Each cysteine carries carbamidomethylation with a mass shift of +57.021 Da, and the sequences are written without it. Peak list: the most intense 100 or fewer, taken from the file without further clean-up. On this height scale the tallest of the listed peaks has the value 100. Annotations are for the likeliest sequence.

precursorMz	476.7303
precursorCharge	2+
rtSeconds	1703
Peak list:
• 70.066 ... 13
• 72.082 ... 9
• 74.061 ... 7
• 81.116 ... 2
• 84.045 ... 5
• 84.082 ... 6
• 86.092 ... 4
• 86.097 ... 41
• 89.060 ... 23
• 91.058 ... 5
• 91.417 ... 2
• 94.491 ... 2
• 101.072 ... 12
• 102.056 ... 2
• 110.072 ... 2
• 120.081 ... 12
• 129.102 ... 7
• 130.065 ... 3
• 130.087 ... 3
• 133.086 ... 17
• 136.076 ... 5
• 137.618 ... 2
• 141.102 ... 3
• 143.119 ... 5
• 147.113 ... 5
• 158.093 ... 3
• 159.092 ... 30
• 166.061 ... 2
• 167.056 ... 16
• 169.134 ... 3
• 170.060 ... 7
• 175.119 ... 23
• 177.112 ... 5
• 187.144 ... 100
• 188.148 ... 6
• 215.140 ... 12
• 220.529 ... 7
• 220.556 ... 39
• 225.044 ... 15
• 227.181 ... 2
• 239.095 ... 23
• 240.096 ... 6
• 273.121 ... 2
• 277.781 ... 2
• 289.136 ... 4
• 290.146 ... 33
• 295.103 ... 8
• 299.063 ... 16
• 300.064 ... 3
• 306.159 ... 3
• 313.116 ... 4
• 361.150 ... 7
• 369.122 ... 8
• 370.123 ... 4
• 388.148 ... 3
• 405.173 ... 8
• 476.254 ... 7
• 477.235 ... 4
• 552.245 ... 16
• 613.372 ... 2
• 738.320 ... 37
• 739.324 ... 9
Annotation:
175.119: y1 +R
290.146: y2 +D
405.173: y3 +D
552.245: y4 +F
738.320: y5 +W
215.140: b2 +TL
158.093: y1-NH3
273.121: y2-NH3
388.148: y3-NH3
361.150: y5-NH3++
74.061: a1
187.144: a2
86.097: imm(L/I)
120.081: imm(F)
159.092: imm(W)
188.148: a2 iso1
739.324: y5 iso1
Candidate: TLWFDDR
Reliability: 0.99
Lower-ranked matches: none in contention
Modified residues: none
Precursor error: +1.1 ppm
Explained intensity: 51%
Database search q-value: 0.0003
Measured neutral mass: 951.446 Da

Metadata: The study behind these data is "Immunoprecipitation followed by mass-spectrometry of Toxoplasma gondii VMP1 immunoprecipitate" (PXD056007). The sample was taken from Toxoplasma gondii RH. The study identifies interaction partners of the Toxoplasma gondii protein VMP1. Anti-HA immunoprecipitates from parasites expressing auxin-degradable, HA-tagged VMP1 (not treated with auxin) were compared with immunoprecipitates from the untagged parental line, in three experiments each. Sample conditions: strain: RH TIR1; material: tachyzoites grown in human foreskin fibroblasts; genotype: VMP1 auxin-inducible degron, HA-tagged; treatment: no auxin (IAA); time: 48 h post-infection; extract: anti-HA immunoprecipitate. Protein digestion was performed with trypsin. Recorded with HCD fragmentation (instrument: Q Exactive HF).